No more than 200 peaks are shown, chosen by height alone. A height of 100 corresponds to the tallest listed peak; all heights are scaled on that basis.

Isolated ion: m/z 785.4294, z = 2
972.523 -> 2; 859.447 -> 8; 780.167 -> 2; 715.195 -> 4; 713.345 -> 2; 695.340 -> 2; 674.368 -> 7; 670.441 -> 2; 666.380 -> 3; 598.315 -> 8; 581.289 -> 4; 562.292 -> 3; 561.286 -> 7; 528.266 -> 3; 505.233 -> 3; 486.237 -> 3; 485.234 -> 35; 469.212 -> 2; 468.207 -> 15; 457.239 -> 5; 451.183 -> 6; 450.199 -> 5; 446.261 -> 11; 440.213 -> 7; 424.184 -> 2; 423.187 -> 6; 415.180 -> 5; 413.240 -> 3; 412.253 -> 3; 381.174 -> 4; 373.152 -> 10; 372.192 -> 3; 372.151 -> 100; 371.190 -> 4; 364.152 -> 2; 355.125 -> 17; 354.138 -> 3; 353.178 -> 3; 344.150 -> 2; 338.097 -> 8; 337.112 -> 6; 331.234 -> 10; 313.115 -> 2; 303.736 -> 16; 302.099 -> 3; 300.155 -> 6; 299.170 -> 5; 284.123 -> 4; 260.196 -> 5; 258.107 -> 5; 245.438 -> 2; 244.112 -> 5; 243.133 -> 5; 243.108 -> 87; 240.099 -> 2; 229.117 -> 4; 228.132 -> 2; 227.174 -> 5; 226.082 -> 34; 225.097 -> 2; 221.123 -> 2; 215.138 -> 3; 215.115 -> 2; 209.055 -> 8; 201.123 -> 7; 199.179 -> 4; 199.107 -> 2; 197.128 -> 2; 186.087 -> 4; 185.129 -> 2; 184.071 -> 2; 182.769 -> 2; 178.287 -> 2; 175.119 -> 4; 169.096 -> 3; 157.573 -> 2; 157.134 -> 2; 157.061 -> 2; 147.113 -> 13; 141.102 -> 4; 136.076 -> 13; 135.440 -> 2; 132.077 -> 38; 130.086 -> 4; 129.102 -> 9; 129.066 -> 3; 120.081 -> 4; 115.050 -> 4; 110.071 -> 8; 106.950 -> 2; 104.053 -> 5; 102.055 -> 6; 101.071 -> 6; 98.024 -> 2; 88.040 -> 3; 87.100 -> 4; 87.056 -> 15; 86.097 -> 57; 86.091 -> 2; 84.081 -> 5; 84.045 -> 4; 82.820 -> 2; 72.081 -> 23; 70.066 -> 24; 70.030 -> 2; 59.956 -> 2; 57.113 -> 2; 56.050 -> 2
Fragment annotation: 84.045 -> imm(E-H2O), 84.081 -> imm(K-NH3), 86.097 -> imm(L/I), 87.056 -> a1, 87.100 -> imm(L/I)+i, 88.040 -> imm(D), 101.071 -> imm(Q), 102.055 -> imm(E), 129.102 -> y1-H2O, 130.086 -> y1-NH3, 147.113 -> y1, 157.134 -> int. AL-CO, 185.129 -> int. AL, 186.087 -> int. GQ, 199.179 -> int. II-CO, 201.123 -> int. ID-CO, 215.115 -> a2, 215.138 -> int. EI-CO, 225.097 -> b2-H2O, 226.082 -> b2-NH3, 227.174 -> int. II, 229.117 -> int. ID, 240.099 -> int. QE-H2O, 243.108 -> b2, 243.133 -> int. EI, 244.112 -> b2+i, 258.107 -> int. QE, 260.196 -> y2, 299.170 -> int. LGQ, 300.155 -> int. DAL, 302.099 -> int. DDA, 331.234 -> y3, 344.150 -> a3, 353.178 -> int. QEI-H2O, 354.138 -> b3-H2O, 355.125 -> b3-NH3, 371.190 -> int. QEI, 372.151 -> b3, 373.152 -> b3+i, 412.253 -> int. ILGQ, 415.180 -> int. IDDA, 446.261 -> y4, 457.239 -> a4, 468.207 -> b4-NH3, 469.212 -> b4-NH3+i, 485.234 -> b4, 486.237 -> b4+i, 561.286 -> y5, 562.292 -> y5+i, 581.289 -> b5-NH3, 598.315 -> b5, 674.368 -> y6, 859.447 -> y8, 972.523 -> y9
Suggested sequence: NQEIILGQIDDALK
ID confidence: 0.99
Modified residues: none
Formula: C68H116N18O24
Precursor mass error: +2.1 ppm
Explained intensity: 68%
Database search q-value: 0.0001
From protein: Deoxyadenosine/deoxycytidine kinase (Dck) (FTRO_0022040, A0A3F3HEP2)
Protein's organism: Fructobacillus tropaeoli

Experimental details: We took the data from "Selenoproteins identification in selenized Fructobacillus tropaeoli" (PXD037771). Material from Fructobacillus tropaeoli was analysed. Recorded for this sample: strain: CRL 2034; material: cell-free extract; medium: MRSf; time: 24 h growth; extract: size-exclusion chromatography selenium peak fraction, trypsin digest. The protease used was trypsin. Instrument: Q Exactive HF, HCD.